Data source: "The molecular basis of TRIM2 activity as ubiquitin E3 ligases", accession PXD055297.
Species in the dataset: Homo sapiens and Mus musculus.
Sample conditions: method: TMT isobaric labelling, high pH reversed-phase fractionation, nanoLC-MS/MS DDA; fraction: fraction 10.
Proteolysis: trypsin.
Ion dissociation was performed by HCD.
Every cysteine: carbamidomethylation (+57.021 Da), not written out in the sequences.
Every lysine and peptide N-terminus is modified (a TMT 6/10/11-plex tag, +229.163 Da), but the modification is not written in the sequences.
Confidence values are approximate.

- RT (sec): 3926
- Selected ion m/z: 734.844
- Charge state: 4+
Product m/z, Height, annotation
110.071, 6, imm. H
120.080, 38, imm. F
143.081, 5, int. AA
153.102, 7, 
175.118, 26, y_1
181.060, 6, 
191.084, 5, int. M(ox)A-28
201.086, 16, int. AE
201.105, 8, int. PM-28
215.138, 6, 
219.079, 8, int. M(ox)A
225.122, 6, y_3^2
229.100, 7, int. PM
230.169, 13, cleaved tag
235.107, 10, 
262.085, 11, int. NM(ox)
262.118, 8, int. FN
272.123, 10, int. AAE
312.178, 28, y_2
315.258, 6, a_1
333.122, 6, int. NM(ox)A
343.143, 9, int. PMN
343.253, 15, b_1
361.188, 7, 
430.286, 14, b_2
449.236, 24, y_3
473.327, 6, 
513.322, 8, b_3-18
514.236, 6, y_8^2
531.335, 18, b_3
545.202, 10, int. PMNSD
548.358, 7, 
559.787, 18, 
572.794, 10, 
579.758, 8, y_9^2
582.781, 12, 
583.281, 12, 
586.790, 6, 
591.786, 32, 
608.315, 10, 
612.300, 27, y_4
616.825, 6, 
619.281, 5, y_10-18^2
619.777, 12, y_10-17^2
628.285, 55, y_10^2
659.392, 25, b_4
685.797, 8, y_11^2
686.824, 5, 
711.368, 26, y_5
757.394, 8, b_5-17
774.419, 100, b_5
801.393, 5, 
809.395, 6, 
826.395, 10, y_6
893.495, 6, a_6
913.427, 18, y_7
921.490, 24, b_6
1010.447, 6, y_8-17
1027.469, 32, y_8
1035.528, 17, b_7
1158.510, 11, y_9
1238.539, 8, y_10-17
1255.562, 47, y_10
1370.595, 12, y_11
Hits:
1. LSTQDFNM(ox)AAEIDPMNSDVYHHR (99%)
Calculated monoisotopic mass: 2935.3432 Da; Intensity explained: 82%; Backbone bonds with an ion: 18 of 22; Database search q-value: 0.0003; Observed mass: 2935.347 Da; Residues the ladder does not order: M8-I12